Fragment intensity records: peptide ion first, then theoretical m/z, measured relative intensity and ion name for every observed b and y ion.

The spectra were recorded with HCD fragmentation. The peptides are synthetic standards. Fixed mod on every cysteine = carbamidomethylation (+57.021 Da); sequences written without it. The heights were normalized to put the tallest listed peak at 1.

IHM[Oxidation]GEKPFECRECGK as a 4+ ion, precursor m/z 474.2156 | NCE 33
147.11,0.09 <y1>
204.13,0.08 <y2>
251.15,0.34 <b2>
364.16,0.07 <y3>
394.84,0.33 <y9+++>
398.19,0.05 <b3>
405.17,0.22 <y6++>
437.54,0.02 <y10+++>
455.21,0.02 <b4>
493.21,0.03 <y4>
499.56,0.04 <y12+++>
543.23,0.38 <y8++>
548.57,0.17 <y13+++>
583.25,0.06 <b14+++>
584.25,0.12 <b5>
591.76,1.00 <y9++>
594.26,0.39 <y14+++>
649.31,0.02 <y5>
655.80,0.08 <y10++>
712.34,0.02 <b6>
720.32,0.01 <y11++>
748.83,0.15 <y12++>
809.34,0.09 <y6>
822.35,0.06 <y13++>
938.38,0.11 <y7>
1085.45,0.08 <y8>
1182.50,0.06 <y9>

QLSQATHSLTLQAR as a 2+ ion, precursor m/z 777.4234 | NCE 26
175.12,0.17 <y1>
242.15,0.37 <b2>
246.16,0.07 <y2>
329.18,0.14 <b3>
374.21,0.17 <y3>
487.30,0.15 <y4>
513.79,0.06 <y9++>
528.28,0.18 <b5>
549.31,0.08 <y10++>
588.35,0.27 <y5>
613.34,0.09 <y11++>
629.33,0.06 <b6>
656.85,1.00 <y12++>
701.43,0.25 <y6>
713.39,0.11 <y13++>
766.38,0.14 <b7>
788.46,0.99 <y7>
925.52,0.76 <y8>
1026.57,0.69 <y9>
1097.61,0.43 <y10>
1225.66,0.08 <y11>
1312.70,0.31 <y12>

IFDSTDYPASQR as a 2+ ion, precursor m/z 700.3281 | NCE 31
175.12,0.14 <y1>
261.16,0.26 <b2>
303.18,0.04 <y2>
361.19,0.01 <y6++>
376.19,0.19 <b3>
390.21,0.08 <y3>
461.25,0.05 <y4>
463.22,0.02 <b4>
558.30,0.83 <y5>
679.29,0.03 <b6>
721.36,0.73 <y6>
836.39,0.39 <y7>
937.44,0.27 <y8>
1024.47,0.50 <y9>
1139.50,1.00 <y10>
1286.56,0.21 <y11>

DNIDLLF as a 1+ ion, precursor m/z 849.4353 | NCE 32
166.09,0.02 <y1>
230.08,0.88 <b2>
279.17,0.07 <y2>
343.16,0.39 <b3>
458.19,1.00 <b4>
571.27,0.30 <b5>
684.36,0.06 <b6>

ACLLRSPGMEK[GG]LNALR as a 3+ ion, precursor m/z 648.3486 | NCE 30
175.12,0.14 <y1>
232.08,0.34 <b2>
288.20,0.05 <y2>
345.16,0.09 <b3>
351.19,0.01 <b6++>
359.24,0.09 <y3>
414.76,0.09 <y6++>
428.23,0.03 <b8++>
473.28,0.38 <y4>
479.28,0.03 <y7++>
493.75,0.01 <b9++>
544.80,0.04 <y8++>
558.27,0.02 <b10++>
586.37,0.46 <y5>
614.34,0.08 <b5>
621.83,0.08 <y10++>
665.35,0.05 <y11++>
679.34,0.08 <b11++>
701.38,0.12 <b6>
735.88,0.02 <b12++>
743.40,0.21 <y12++>
799.94,0.47 <y13++>
828.51,0.21 <y6>
855.45,0.14 <b8>
856.49,1.00 <y14++>
936.50,0.09 <y15++>
957.55,0.13 <y7>
986.49,0.18 <b9>
1115.53,0.12 <b10>
1145.61,0.05 <y9>
1242.66,0.02 <y10>

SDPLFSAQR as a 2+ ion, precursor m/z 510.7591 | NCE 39
175.12,0.16 <y1>
203.07,0.05 <b2>
300.12,0.07 <b3>
303.18,0.03 <y2>
374.21,0.07 <y3>
409.73,0.04 <y7++>
413.20,0.01 <b4>
461.25,0.37 <y4>
608.32,1.00 <y5>
721.40,0.45 <y6>
818.45,0.23 <y7>

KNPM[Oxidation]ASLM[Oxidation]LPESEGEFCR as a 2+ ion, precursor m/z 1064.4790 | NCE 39
175.12,0.24 <y1>
243.15,0.11 <b2>
335.15,0.07 <y2>
482.22,0.21 <y3>
555.73,0.02 <y9++>
612.27,0.02 <y10++>
668.28,0.35 <y5>
797.32,0.07 <y6>
884.36,0.32 <y7>
1013.40,0.09 <y8>
1110.45,1.00 <y9>
1223.54,0.21 <y10>
1370.57,0.03 <y11>

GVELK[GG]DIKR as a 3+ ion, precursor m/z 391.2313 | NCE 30
157.10,0.33 <b2>
175.12,0.39 <y1>
208.65,0.19 <y3++>
266.17,0.01 <y4++>
286.14,0.06 <b3>
303.21,0.27 <y2>
387.24,0.43 <y5++>
416.30,0.33 <y3>
443.78,0.52 <y6++>
499.29,1.00 <b8++>
508.30,0.38 <y7++>
531.32,0.74 <y4>
557.83,0.02 <y8++>
773.46,0.30 <y5>
886.55,0.01 <y6>

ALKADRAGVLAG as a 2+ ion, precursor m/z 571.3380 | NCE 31
147.08,0.27 <y2>
185.13,0.40 <b2>
260.16,0.12 <y3>
313.22,0.06 <b3>
328.20,0.02 <b6++>
384.26,0.12 <b4>
441.76,0.75 <b9++>
479.28,0.87 <y10++>
498.30,0.86 <b10++>
499.29,0.05 <b5>
533.82,0.40 <b11++>
535.82,0.15 <y11++>
643.39,0.10 <y7>
655.39,0.06 <b6>
726.43,0.06 <b7>
758.42,0.26 <y8>
783.45,0.07 <b8>
829.45,1.00 <y9>
882.52,0.62 <b9>
957.55,0.52 <y10>
995.60,0.26 <b10>

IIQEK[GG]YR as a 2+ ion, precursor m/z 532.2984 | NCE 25
175.12,0.04 <y1>
227.18,0.25 <b2>
338.18,0.08 <y2>
355.23,0.08 <b3>
419.21,0.25 <y5++>
475.76,0.26 <y6++>
484.28,0.03 <b4>
580.32,0.10 <y3>
709.36,0.27 <y4>
726.41,0.02 <b5>
837.42,1.00 <y5>
950.51,0.12 <y6>

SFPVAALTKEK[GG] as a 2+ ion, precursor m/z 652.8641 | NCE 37
235.11,0.13 <b2>
261.16,0.08 <y1>
332.16,0.05 <b3>
518.29,0.21 <y3>
535.81,0.08 <y9++>
619.34,0.35 <y4>
732.43,0.26 <y5>
803.46,0.34 <y6>
874.50,1.00 <y7>
973.57,0.27 <y8>
1070.62,0.13 <y9>

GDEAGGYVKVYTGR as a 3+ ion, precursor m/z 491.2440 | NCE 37
173.06,0.45 <b2>
175.12,0.17 <y1>
232.14,0.09 <y2>
302.10,0.12 <b3>
333.19,0.20 <y3>
362.21,0.16 <y6++>
411.75,0.07 <y7++>
493.28,0.05 <y8++>
496.25,0.74 <y4>
521.79,0.08 <y9++>
550.30,0.29 <y10++>
585.82,0.23 <y11++>
595.32,1.00 <y5>
650.34,0.05 <y12++>
723.41,0.95 <y6>
822.48,0.35 <y7>
985.55,0.03 <y8>
1042.57,0.03 <y9>
1099.59,0.05 <y10>

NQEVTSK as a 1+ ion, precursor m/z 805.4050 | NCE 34
147.11,0.08 <y1>
234.14,0.15 <y2>
243.11,0.77 <b2>
335.19,0.46 <y3>
372.15,1.00 <b3>
434.26,0.31 <y4>
471.22,0.22 <b4>
563.30,0.22 <y5>
572.27,0.07 <b5>
659.30,0.02 <b6>
691.36,0.04 <y6>

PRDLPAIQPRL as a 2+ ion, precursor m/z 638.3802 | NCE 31
254.16,0.75 <b2>
369.19,0.75 <b3>
385.26,0.25 <y3>
572.83,0.25 <b10++>
650.36,0.25 <b6>
763.45,0.50 <b7>
794.49,1.00 <y7>
891.50,0.75 <b8>
907.57,0.75 <y8>
1022.60,0.75 <y9>